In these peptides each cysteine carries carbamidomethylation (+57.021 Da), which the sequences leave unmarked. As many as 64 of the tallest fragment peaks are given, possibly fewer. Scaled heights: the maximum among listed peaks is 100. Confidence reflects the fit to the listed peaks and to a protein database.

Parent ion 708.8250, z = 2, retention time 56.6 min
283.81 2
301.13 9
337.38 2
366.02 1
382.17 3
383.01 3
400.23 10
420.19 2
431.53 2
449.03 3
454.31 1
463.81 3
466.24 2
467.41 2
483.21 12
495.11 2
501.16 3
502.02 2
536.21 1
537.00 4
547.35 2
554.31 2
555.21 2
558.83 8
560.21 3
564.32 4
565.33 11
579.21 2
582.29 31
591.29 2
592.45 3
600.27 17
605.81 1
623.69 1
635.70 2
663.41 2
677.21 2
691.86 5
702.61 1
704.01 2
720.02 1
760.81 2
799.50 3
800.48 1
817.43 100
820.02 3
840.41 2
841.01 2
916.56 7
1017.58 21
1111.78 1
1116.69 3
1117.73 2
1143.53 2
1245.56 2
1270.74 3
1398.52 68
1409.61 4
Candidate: NGEVTVPECFHK, high
Modified residues: only the fixed ones
Molecular formula: C61H93N17O20S
Mass error: -10.5 ppm
Matched intensity: 57%
Bonds covered: 5 of 11
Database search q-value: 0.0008
Source protein: Acyl-CoA dehydrogenase (acdA2, A0A975BLY8)
Position in protein: 69-80
Protein's organism: Desulfonema magnum
Matched peaks:
817.43	y6
582.29	b6-H2O
1017.58	y8
600.27	b6
483.21	b5-H2O
400.23	b4
301.13	b3
558.83	y9^2+
916.56	y7
501.16	b5
382.17	b4-H2O
799.50	y6-H2O
1270.74	b11

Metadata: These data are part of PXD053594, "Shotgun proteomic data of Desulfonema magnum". Species of origin: Desulfonema magnum str. Montpellier. Proteins were subjected to digestion with trypsin. The mass spectrometer was Bruker Daltonics amaZon series. MS2 resolution: low (0.5 m/z tolerance).